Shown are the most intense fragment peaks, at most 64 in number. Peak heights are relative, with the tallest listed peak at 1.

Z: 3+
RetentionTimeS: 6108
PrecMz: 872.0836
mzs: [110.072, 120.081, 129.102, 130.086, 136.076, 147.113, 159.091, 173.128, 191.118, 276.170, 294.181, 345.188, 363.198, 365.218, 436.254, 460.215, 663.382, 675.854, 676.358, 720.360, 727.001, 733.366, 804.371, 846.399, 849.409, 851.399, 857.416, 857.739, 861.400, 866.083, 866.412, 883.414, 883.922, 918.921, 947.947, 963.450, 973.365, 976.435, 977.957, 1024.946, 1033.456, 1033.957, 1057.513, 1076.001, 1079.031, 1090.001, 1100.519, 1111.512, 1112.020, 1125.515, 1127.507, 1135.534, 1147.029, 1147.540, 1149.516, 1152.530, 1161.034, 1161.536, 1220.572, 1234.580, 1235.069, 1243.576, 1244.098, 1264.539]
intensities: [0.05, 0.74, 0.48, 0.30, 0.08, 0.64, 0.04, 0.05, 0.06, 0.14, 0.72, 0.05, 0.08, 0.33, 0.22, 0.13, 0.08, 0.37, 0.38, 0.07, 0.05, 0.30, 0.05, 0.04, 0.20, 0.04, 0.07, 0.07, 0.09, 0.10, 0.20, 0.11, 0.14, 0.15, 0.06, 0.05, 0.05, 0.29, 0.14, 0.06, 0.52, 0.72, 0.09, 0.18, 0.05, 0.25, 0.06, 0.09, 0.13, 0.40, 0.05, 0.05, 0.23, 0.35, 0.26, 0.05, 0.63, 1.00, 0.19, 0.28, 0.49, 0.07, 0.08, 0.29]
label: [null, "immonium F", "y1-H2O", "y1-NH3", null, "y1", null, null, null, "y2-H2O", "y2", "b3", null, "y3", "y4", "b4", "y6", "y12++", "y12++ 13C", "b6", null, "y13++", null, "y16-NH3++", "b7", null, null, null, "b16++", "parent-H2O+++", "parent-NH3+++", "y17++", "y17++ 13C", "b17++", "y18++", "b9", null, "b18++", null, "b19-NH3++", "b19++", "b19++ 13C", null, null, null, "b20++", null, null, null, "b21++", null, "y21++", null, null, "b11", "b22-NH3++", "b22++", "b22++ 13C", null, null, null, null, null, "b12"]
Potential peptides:
- STRDFIEGGADDSITRDDNIAAFK 0.99
Formula: C110H172N32O42; Calculated mass: 2613.2307 Da; Matched intensity: 77%; Source protein: 2-Hydroxyacid oxidase 2 (HAO2, Q9NYQ3); Neutral mass: 2613.229 Da; Stretches of unproven order: S1-R3, F5-I6, A10-D11, S13-R16

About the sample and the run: The biological source of the sample is Homo sapiens. Conditions of this sample: method: Q Exactive, LC-MS/MS. Cleaved with trypsin. Fragmentation by HCD.